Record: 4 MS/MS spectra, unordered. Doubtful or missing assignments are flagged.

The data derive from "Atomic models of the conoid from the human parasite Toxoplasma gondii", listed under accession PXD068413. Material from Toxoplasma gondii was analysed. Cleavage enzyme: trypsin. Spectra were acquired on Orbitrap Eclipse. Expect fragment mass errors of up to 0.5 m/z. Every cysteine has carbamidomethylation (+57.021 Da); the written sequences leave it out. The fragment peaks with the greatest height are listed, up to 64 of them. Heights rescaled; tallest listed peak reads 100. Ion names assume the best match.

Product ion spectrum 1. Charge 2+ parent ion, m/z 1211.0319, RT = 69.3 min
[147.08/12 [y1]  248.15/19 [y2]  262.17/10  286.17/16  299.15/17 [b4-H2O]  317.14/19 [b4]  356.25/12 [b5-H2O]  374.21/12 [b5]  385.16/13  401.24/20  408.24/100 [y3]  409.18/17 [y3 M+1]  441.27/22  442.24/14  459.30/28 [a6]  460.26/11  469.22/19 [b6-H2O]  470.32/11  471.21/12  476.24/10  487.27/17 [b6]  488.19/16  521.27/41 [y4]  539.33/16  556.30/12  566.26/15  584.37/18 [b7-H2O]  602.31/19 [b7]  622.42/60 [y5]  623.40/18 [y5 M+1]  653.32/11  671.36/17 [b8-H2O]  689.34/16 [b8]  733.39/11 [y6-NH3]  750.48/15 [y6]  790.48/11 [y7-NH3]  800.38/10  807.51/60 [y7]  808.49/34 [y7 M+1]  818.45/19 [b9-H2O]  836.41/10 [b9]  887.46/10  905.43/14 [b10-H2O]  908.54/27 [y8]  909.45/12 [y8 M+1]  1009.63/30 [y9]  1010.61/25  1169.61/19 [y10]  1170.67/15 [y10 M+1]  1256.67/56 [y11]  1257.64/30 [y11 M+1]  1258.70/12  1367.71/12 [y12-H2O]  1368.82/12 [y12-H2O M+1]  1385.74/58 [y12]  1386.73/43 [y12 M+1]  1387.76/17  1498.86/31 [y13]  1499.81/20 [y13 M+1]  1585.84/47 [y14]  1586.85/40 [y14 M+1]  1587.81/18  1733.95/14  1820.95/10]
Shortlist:
- GGSDGLDSFSIESCTTGQTICTK: firm
Mods: only the fixed ones
Elemental formula: C97H157N27O41S2
Mass error: +0.9 ppm
Share of listed intensity explained: 77%
Protein match: Perforin-like protein PLP1 (PLP1, S8F8Y9)
Taxon: Toxoplasma gondii
Stretches of unproven order: G1-D4

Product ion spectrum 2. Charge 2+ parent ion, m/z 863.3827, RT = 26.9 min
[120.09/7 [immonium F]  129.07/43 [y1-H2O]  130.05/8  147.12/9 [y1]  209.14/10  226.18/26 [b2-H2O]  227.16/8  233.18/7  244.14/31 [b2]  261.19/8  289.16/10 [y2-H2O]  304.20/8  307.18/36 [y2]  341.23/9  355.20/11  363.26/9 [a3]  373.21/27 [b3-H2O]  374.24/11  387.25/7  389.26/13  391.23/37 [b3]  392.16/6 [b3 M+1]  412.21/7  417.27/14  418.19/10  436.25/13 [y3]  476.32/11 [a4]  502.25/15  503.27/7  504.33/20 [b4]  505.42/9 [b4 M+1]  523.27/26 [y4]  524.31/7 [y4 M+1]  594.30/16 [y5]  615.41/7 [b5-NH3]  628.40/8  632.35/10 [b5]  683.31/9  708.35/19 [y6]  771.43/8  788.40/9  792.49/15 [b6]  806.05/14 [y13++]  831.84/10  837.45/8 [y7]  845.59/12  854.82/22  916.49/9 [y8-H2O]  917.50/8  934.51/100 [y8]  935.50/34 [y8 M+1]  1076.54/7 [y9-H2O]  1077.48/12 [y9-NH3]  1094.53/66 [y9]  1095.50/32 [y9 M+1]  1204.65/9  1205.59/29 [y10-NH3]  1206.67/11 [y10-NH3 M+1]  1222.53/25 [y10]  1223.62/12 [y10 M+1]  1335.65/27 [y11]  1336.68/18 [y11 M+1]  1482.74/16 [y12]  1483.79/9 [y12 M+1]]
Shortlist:
- DKFLQCPENASECK: tentative
- DKFIQCPENASECK: tentative
The I/L forms fit the peaks equally well.

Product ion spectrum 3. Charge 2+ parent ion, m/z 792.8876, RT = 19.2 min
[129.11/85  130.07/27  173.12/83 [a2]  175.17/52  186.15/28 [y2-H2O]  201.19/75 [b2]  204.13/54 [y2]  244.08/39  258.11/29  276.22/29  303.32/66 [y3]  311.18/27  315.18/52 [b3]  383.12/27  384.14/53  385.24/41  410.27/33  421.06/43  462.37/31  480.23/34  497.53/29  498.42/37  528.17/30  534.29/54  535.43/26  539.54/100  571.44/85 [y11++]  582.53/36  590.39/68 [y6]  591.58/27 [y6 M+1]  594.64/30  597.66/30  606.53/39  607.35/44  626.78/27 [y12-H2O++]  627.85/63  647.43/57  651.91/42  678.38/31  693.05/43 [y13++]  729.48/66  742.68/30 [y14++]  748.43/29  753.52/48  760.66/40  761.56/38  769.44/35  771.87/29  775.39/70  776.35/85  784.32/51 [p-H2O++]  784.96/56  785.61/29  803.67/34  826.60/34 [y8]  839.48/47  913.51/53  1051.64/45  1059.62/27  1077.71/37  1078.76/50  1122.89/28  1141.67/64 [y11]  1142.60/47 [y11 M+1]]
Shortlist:
- TVNEPAM[Oxidation]HVATDVGK: firm
Mods: oxidation on M7
Elemental formula: C66H109N19O24S
Mass error: -0.4 ppm
Share of listed intensity explained: 29%
Protein match: Perforin-like protein PLP1 (PLP1, S8F8Y9)
Taxon: Toxoplasma gondii
Stretches of unproven order: P5-M7, H8-V9, A10-D12, G14-K15

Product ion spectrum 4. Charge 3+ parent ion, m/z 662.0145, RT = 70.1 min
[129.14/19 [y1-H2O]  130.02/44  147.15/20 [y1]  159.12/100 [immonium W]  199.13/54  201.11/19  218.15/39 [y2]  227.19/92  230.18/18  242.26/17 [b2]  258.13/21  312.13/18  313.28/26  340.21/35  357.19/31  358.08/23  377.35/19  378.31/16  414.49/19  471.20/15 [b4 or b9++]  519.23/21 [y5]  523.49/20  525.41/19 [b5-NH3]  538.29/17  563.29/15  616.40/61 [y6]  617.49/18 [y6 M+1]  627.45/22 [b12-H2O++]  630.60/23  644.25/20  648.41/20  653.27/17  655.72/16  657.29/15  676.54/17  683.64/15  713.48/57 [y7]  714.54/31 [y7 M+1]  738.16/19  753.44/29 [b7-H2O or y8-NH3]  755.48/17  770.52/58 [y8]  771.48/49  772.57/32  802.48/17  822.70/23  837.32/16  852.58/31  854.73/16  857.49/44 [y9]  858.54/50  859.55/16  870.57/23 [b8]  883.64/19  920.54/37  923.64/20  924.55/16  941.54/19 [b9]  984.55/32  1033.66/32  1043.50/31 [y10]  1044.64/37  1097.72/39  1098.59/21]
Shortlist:
- QLTQATQVAWSGPPPGFAK: firm
Mods: none
Elemental formula: C91H138N24O26
Mass error: +0.1 ppm
Share of listed intensity explained: 35%
Protein match: Perforin-like protein PLP1 (PLP1, S8F8Y9)
Taxon: Toxoplasma gondii
Stretches of unproven order: Q1-L2, T3-V8, P15-F17